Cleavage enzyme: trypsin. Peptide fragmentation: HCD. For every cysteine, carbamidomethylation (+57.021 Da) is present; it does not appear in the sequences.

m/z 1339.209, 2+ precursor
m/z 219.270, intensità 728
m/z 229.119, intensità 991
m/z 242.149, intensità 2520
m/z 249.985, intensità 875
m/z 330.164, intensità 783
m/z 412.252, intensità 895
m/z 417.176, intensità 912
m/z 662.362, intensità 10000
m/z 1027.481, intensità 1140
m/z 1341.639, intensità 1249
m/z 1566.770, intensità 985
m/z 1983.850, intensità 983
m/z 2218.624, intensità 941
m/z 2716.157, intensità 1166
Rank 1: GIALAVTDAALDLILAESYDPVYGAR
Probability correct: 0.60
Neutral mass: 2676.403 Da
Identified fragments:
662.36: y(6)
242.15: b(3)
1027.48: y(9)
229.12: int(LD)